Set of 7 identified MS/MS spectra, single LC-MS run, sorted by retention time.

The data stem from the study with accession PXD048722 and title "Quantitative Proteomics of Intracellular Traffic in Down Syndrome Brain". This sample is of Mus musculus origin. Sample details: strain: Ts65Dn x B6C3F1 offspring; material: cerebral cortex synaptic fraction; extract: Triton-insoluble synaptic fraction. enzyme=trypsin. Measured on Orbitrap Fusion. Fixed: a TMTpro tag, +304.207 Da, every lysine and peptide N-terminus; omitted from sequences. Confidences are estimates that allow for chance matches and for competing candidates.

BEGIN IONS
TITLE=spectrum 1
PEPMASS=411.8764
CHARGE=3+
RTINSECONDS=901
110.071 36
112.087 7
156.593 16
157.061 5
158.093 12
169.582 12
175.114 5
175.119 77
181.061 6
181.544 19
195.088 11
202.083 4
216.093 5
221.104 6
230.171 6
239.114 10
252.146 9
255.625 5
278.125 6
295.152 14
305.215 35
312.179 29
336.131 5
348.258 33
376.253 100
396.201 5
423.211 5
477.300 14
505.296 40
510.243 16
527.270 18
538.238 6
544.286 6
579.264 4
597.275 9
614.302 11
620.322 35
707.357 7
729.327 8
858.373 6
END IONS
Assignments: 175.119: y1 +R; 312.179: y2 +H; 156.593: y2^2+; 527.270: y4 +NT; 614.302: y5 +S; 729.327: y6 +D; 858.373: y7 +E; 376.253: b1 +A; 505.296: b2 +E; 620.322: b3 +D; 707.357: b4 +S; 158.093: y1-NH3; 295.152: y2-NH3; 396.201: y3-NH3; 510.243: y4-NH3; 255.625: y4-NH3^2+; 597.275: y5-NH3; 348.258: a1; 477.300: a2; 202.083: int SN; 221.104: int TH-H2O; 239.114: int TH; 110.071: immonium H; 112.087: immonium R-NH3; 305.215: whole tag
Likeliest peptide: AEDSNTHR
Match confidence: secure
Mods: only the fixed ones
Chemical formula: C43[13C]7H81N15[15N]2O19
Calculated monoisotopic mass: 1232.6070 Da
Residues the ladder does not order: N5-T6

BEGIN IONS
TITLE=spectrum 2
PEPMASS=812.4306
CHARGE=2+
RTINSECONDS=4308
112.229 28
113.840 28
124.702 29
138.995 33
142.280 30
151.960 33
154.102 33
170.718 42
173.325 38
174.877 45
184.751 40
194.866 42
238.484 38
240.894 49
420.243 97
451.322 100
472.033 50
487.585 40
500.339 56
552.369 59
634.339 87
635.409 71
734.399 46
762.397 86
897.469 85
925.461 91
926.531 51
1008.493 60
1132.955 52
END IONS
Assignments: 451.322: y1 +K; 552.369: y2 +T; 420.243: b1 +D; 634.339: b3 +VD; 762.397: b5 +GA; 925.461: b6 +Y; 635.409: y3-CH4SO; 926.531: y6-CH4SO; 1008.493: b7-CH4SO; 734.399: a5; 897.469: a6
Likeliest peptide: DVDGAYM[+15.9949]TK
Match confidence: secure
Mods: oxidation on M7
Chemical formula: C58[13C]14H116N12[15N]4O23S
Calculated monoisotopic mass: 1622.8471 Da
Residues the ladder does not order: V2-D3, G4-A5

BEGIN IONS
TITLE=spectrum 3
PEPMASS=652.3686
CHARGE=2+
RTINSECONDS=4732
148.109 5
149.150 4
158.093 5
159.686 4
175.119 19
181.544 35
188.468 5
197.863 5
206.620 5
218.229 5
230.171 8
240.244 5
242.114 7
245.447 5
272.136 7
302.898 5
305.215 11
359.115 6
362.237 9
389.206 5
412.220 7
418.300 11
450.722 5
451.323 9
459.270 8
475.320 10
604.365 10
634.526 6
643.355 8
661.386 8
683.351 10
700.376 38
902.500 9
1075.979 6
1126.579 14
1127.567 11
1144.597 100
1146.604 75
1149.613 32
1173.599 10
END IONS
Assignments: 175.119: y1 +R; 459.270: y5; 643.355: y7 +PS; 700.376: y8 +G; 362.237: b1 +G; 475.320: b2 +L; 604.365: b3 +E; 661.386: b4 +G; 902.500: b7 +PSG; 158.093: y1-NH3; 272.136: y3-NH3; 683.351: y8-NH3; 242.114: int GPS; 412.220: int PSGLG; 305.215: whole tag
Likeliest peptide: GLEGPSGLGGR
Match confidence: secure
Mods: only the fixed ones
Chemical formula: C49[13C]7H95N15[15N]2O18
Calculated monoisotopic mass: 1302.7217 Da
Residues the ladder does not order: P5-S6, L8-G10

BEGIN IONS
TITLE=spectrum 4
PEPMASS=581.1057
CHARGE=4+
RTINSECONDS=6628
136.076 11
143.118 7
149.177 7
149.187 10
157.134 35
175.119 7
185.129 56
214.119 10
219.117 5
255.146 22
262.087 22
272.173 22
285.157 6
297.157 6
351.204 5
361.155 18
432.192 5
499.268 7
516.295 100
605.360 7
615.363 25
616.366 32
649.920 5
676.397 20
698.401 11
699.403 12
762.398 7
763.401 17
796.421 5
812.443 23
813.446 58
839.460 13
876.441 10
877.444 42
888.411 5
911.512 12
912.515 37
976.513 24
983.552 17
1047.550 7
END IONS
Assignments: 649.920: y6^2+; 605.360: b4; 676.397: b5 +A; 839.460: b6 +Y; 136.076: immonium Y
Likeliest peptide: ATAGAYIASQTVKK
Match confidence: probable
Mods: only the fixed ones
Chemical formula: C86[13C]21H180N20[15N]6O29
Calculated monoisotopic mass: 2320.3936 Da
Residues the ladder does not order: A1-G4, I7-A8, S9-K14

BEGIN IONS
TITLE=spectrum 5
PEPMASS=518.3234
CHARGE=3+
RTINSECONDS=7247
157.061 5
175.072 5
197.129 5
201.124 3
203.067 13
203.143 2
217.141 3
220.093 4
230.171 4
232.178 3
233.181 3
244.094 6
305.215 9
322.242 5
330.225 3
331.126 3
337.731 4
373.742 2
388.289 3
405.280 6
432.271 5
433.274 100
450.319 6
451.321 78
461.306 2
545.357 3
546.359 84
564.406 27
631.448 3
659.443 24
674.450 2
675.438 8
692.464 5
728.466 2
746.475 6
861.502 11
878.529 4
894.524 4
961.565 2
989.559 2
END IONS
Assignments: 451.321: y1 +K; 564.406: y2 +L; 692.464: y3 +Q; 894.524: y5 +SD; 433.274: b1 +Q; 546.359: b2 +I; 659.443: b3 +L; 746.475: b4 +S; 861.502: b5 +D; 989.559: b6 +Q; 674.450: y3-H2O; 675.438: y3-NH3; 728.466: b4-H2O; 405.280: a1; 631.448: a3; 961.565: a6; 175.072: int SD-CO; 201.124: int LS; 203.067: int SD; 244.094: int DQ; 331.126: int SDQ; 305.215: whole tag
Likeliest peptide: QILSDQLK
Match confidence: secure
Mods: only the fixed ones
Chemical formula: C57[13C]14H123N13[15N]4O20
Calculated monoisotopic mass: 1551.9481 Da
Residues the ladder does not order: none

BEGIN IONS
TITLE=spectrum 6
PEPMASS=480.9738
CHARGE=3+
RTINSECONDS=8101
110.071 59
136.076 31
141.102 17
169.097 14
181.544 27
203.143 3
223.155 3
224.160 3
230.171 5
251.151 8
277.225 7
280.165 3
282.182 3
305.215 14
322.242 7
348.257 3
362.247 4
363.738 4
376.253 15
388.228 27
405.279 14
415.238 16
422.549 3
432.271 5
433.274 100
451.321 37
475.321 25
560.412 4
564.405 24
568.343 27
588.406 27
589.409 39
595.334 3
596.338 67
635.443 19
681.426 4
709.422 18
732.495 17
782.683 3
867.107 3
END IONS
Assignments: 451.321: y1 +K; 564.405: y2 +L; 635.443: y3 +A; 732.495: y4 +P; 433.274: b1 +Q; 596.338: b2 +Y; 709.422: b3 +L; 405.279: a1; 568.343: a2; 681.426: a3; 141.102: int PA-CO; 169.097: int PA; 282.182: int LPA; 136.076: immonium Y; 305.215: whole tag
Likeliest peptide: QYLPALK
Match confidence: secure
Mods: only the fixed ones
Chemical formula: C56[13C]14H115N11[15N]4O16
Calculated monoisotopic mass: 1439.8997 Da
Residues the ladder does not order: none

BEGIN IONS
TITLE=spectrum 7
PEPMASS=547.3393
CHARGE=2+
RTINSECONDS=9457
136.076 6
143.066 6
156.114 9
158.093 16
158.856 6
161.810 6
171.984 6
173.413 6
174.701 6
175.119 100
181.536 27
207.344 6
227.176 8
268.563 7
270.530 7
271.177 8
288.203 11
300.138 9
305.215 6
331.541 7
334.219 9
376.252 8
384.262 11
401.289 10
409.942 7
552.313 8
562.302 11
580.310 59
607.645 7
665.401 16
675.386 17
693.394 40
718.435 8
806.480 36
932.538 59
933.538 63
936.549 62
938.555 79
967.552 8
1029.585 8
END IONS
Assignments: 175.119: y1 +R; 288.203: y2 +L; 401.289: y3 +L; 718.435: y6 +CTI; 376.252: b1 +A; 580.310: b3 +CT; 693.394: b4 +I; 806.480: b5 +L; 158.093: y1-NH3; 271.177: y2-NH3; 384.262: y3-NH3; 562.302: b3-H2O; 675.386: b4-H2O; 552.313: a3; 665.401: a4; 227.176: int IL; 305.215: whole tag
Likeliest peptide: ACTILLR
Match confidence: probable
Mods: only the fixed ones
Chemical formula: C42[13C]7H89N11[15N]2O12S
Calculated monoisotopic mass: 1092.6650 Da
Residues the ladder does not order: C2-T3